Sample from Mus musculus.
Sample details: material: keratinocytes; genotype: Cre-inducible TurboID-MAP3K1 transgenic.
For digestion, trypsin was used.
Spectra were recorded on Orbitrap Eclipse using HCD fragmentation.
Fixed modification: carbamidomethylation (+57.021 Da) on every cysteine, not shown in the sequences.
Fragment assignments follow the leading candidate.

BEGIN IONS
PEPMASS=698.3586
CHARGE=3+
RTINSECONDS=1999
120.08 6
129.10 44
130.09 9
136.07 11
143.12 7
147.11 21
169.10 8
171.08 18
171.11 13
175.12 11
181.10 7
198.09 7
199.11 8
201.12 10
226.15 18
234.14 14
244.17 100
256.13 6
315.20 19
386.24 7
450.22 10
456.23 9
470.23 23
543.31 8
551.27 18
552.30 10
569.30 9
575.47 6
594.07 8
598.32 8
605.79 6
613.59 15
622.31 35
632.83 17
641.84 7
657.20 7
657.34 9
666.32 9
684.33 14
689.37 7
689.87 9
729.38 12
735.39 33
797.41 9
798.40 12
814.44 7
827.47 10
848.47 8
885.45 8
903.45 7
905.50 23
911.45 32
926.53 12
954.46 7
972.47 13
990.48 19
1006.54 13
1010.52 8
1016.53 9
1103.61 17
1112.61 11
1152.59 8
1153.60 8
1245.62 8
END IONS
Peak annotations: 147.11 = y1 +K, 234.14 = y2 +S, 450.22 = y4 +SE, 551.27 = y5 +T, 622.31 = y6 +A, 735.39 = y7 +L, 848.47 = y8 +I, 905.50 = y9 +G, 1006.54 = y10 +T, 1103.61 = y11 +P, 552.30 = y11++, 543.31 = b5, 729.38 = b7 +AD, 903.45 = b9 +SS, 990.48 = b10 +S, 1245.62 = b13 +PTG, 129.10 = y1-H2O, 130.09 = y1-NH3, 798.40 = b8-H2O, 885.45 = b9-H2O, 972.47 = b10-H2O, 256.13 = internal PTG
Proposed peptide: KLTAEADSSSPTGILATSESK (near certain)
Calculated mass: 2092.0536 Da | Error: +0.2 ppm | Intensity explained: 40% | Backbone bonds with an ion: 13 of 20 | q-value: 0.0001 | From protein: Shootin-1 (Shtn1, Q8K2Q9) | Species: Mus musculus | Precursor neutral mass: 2092.054 Da | Residues the ladder does not order: K1-E5, A6-D7, S18-E19